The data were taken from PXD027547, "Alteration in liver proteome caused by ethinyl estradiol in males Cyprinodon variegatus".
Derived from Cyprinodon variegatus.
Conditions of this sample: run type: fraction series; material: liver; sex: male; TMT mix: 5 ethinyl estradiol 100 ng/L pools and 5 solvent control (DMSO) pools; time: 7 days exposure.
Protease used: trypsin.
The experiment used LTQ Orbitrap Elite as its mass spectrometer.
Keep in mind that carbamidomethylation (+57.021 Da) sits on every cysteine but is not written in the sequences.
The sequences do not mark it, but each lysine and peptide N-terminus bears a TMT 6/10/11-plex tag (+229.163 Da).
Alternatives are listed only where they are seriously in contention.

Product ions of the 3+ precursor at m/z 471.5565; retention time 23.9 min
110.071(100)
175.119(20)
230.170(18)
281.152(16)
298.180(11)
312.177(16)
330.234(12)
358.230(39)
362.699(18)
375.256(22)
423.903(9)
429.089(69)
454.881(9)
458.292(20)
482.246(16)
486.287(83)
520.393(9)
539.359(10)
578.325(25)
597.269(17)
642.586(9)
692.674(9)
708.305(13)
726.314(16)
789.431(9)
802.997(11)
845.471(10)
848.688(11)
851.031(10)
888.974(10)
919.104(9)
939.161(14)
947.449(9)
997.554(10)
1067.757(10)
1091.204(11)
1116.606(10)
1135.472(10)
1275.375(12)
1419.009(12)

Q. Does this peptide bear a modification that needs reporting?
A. Yes, modified as follows: oxidation on M7.

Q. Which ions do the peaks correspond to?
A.
m/z 175.119: y1 +R
m/z 312.177: y2 +H
m/z 358.230: b1 +Q
m/z 486.287: b2 +Q
m/z 482.246: y4-64
m/z 726.314: y6-64
m/z 330.234: a1
m/z 458.292: a2
m/z 110.071: immonium H
m/z 230.170: tag ion

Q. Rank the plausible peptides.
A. QQHEDSM(ox)HR (fairly confident)

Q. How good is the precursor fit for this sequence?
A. The m/z calculates to 471.5561, so the error is +0.8 ppm.

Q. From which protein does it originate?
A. UTP--glucose-1-phosphate uridylyltransferase (A0A3Q2D5E9), residues 22 to 30; the same sequence is also encoded elsewhere (other genes: 1).